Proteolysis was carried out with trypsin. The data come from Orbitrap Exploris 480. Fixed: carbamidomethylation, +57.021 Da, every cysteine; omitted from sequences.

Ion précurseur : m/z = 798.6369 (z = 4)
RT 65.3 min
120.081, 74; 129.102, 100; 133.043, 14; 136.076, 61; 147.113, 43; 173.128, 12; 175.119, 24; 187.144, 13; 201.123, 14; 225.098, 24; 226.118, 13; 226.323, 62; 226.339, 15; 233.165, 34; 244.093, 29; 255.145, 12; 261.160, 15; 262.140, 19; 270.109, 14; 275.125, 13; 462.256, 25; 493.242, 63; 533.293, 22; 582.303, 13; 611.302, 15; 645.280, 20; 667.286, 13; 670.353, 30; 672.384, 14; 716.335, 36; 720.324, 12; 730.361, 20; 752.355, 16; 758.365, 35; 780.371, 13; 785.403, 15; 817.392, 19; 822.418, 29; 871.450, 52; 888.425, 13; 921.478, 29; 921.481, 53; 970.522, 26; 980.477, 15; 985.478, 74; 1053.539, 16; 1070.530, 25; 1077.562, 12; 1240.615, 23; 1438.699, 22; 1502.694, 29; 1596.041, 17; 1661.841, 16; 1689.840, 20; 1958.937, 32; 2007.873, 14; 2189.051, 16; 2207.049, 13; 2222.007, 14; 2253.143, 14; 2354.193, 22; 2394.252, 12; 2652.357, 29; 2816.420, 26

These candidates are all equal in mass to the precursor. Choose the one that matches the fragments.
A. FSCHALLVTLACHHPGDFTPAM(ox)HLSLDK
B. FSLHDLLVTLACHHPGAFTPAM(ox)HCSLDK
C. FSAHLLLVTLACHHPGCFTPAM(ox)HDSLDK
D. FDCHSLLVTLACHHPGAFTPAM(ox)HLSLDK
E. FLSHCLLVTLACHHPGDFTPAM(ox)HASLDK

E.

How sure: 0.99
Fragment matches: imm. F (120.081); y1-H2O (129.102); imm. C(cam) (133.043); y1 (147.113); internal LS-CO (173.128); internal LS (201.123); internal SH (225.098); a2 (233.165); b2 (261.160); y2 (262.140); internal PGD (270.109); internal HH (275.125); y4 (462.256); y9++ (493.242); y5 (533.293); b5 (645.280); y6 (670.353); b6 (758.365); y7 (817.392); b7 (871.450); y8 (888.425); y9-CH4SO (921.478); b8 (970.522); y9 (985.478); y14-CH4SO (1438.699); y14 (1502.694); a14 (1661.841); b14 (1689.840); b17 (1958.937); y18 (2007.873); b19-H2O (2189.051); b19 (2207.049); y20 (2222.007)